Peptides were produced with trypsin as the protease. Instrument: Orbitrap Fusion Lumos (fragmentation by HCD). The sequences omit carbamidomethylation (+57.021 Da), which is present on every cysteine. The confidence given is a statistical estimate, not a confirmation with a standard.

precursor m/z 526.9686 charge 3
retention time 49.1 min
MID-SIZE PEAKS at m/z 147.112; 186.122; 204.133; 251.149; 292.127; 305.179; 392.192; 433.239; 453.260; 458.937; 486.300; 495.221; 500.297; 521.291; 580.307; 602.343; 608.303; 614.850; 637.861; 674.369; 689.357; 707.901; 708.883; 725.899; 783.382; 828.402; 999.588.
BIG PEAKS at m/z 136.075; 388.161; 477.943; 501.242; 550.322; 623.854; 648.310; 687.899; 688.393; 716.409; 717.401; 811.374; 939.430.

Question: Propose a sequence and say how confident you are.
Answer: FGKFIRIHFGATGK
Match confidence: 0.99
Also possible: none

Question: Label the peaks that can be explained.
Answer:
623.854: y11^2
716.409: y13^2
688.393: b12^2
687.899: y12^2
477.943: y13^3
550.322: y10^2
580.307: y6
458.937: y12^3
186.122: y2-18
500.297: b8^2
204.133: y2
433.239: y5
521.291: parent-17^3
147.112: y1
637.861: b11^2
707.901: b13-18^2
614.850: y11-18^2
251.149: internal IH
602.343: b10^2
999.588: b8
305.179: y3